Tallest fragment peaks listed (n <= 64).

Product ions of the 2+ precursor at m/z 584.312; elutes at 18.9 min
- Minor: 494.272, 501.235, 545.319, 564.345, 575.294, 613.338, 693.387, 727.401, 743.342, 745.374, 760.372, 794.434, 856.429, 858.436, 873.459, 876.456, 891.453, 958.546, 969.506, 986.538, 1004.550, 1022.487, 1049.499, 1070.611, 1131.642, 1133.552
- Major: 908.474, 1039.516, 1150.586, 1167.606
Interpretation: KMNTERILY
Confidence: almost certain
Chemical formula: C51H86N14O15S | Matched intensity: 82% | Cleavages seen: 8 of 8 | From protein: Abnormal spindle-like microcephaly-associated protein (ASPM, Q8IZT6) | Neutral mass: 1166.609 Da | Order taken from the database: none
Peak assignments:
501.24	int. NTER
564.35	y4
693.39	y5
743.34	b6-NH3
760.37	b6
794.43	y6
856.43	b7-NH3
873.46	b7
891.45	y7-NH3
908.47	y7
958.55	a8
969.51	b8-NH3
986.54	b8
1022.49	y8-NH3
1039.52	y8
1167.61	precursor

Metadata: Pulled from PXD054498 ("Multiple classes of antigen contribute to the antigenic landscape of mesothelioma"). The sample was sourced from Homo sapiens. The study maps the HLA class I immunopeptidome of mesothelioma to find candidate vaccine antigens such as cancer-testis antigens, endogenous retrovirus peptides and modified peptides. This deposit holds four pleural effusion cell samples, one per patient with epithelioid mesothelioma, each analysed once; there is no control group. The sample: material: pleural effusion cells; clinical group: epithelioid malignant pleural mesothelioma; extract: HLA class I peptides (W6/32 immunoprecipitation). Enzyme: none (no digestion step). The peptides were measured on Bruker Daltonics timsTOF series.